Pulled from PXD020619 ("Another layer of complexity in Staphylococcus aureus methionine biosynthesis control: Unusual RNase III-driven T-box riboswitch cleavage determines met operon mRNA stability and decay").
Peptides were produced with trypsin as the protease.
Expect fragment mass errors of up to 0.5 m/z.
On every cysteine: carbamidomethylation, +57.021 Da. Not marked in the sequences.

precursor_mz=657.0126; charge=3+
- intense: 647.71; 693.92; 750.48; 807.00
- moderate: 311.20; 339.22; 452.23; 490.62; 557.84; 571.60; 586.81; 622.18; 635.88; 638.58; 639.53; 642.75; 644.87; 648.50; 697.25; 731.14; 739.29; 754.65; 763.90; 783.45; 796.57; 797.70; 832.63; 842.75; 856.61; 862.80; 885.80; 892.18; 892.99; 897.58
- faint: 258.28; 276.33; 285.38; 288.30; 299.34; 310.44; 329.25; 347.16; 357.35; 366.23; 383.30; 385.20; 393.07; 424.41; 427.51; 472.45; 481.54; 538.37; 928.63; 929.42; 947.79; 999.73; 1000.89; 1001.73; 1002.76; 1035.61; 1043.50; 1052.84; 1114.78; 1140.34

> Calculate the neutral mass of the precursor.
M = (m/z − 1.00728) × 3 = 1968.016 Da.

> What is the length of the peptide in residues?
19 residues long.

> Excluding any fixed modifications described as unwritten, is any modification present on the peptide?
No, nothing to report.

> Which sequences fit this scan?
EGAVIIDVGNTPDENGKLK (very high)

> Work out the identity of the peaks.
mz,ion
258.28,b3+
339.22,b4-H2O+
357.35,b4+
452.23,b5-H2O+
586.81,y11++
693.92,y13++
750.48,y14++
807.00,y15++
856.61,y16++
892.18,y17++

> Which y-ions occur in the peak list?
y11, y13, y14, y15, y16 and y17.